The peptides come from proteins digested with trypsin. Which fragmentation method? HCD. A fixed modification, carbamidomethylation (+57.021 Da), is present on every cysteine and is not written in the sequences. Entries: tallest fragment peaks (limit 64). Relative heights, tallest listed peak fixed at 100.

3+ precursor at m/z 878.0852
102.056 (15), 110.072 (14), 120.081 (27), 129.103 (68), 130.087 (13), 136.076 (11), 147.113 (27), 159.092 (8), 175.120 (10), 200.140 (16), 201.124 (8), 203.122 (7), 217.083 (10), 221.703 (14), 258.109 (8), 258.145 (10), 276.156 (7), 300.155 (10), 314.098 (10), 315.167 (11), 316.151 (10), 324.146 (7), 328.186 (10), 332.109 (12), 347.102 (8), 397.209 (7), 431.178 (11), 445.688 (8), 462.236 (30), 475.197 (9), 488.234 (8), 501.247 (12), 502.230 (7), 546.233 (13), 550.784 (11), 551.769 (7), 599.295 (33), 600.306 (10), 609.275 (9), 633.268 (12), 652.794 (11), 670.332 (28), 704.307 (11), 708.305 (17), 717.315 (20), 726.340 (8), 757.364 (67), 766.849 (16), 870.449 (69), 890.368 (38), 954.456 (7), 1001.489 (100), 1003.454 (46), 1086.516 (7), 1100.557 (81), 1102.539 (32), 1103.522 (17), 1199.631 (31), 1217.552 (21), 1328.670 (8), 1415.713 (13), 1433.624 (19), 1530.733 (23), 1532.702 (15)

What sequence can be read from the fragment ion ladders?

The precursor at m/z 878.0852, charge 3+, has a neutral mass of 2631.234 Da.

y series, C-terminal end first, starting from the mass of water plus a proton (19.018):
y1 147.113: +128.095 = K
y2 276.156: +129.043 = E
y3 462.236: +186.080 = W
y4 599.295: +137.059 = H
y5 670.332: +71.037 = A
y6 757.364: +87.032 = S
y7 870.449: +113.085 = L/I
y8 1001.489: +131.040 = M
y9 1100.557: +99.068 = V
y10 1199.631: +99.074 = V
y11 1328.670: +129.039 = E
y12 1415.713: +87.043 = S
y13 1530.733: +115.020 = D
From: last y ion; to: whole peptide (MH+); difference: 1101.51 = a stretch of undetermined residues

The b ions, taken from the N-terminus, build up from a proton (1.007):
b2 200.140: +199.133 = possibly A + K
b3 315.167: +115.027 = D
b4 475.197: +160.030 = C(+57.02)
b5 546.233: +71.036 = A
b6 633.268: +87.035 = S
b7 704.307: +71.039 = A
b(n) 890.368: +186.061 = possibly W, or A + D, or E + G
b(n) 1003.454: +113.086 = L/I
b(n) 1217.552: +214.098 = possibly D + V
b(n) 1433.624: +216.072 = possibly D + T, or E + S
b(n) 1532.702: +99.078 = V

b 1003.454 plus y 1530.733 differs from the neutral mass plus two protons by 99.06 = V

These steps get as far as [199.133 Da]DCASA[186.061 Da]LVDSEVVMLSAHWEK, leaving the gaps open. Any L could be I.

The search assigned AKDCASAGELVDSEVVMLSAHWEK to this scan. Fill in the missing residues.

AK accounts for the 199.133 gap (calc. 199.132).
GE accounts for the 186.061 gap (calc. 186.064).
Peptide mass: 2631.231 Da (calculated).

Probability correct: 0.99
Marked peaks: y1 = 147.113, y2 = 276.156, y3 = 462.236, y4 = 599.295, y5 = 670.332, y6 = 757.364, y7 = 870.449, y8 = 1001.489, y8++ = 501.247, y9 = 1100.557, y9++ = 550.784, y10 = 1199.631, y11 = 1328.670, y12 = 1415.713, y13 = 1530.733, b2 = 200.140, b3 = 315.167, b4 = 475.197, b5 = 546.233, b6 = 633.268, b7 = 704.307, b9 = 890.368, b9++ = 445.688, b10 = 1003.454, b10++ = 502.230, b11++ = 551.769, b12 = 1217.552, b12++ = 609.275, b13++ = 652.794, b14 = 1433.624, b14++ = 717.315, b15 = 1532.702, b15++ = 766.849, y1-H2O = 129.103, y1-NH3 = 130.087, y2-H2O = 258.145, b14-H2O++ = 708.305, int(LS) = 201.124, int(SE) = 217.083, int(AGE) = 258.109, int(GEL) = 300.155, int(DSE-H2O) = 314.098, int(SEV) = 316.151, int(HW) = 324.146, int(LVD) = 328.186, int(DSE) = 332.109, int(DCA) = 347.102, int(VDSE) = 431.178, immonium E = 102.056, immonium H = 110.072, immonium W = 159.092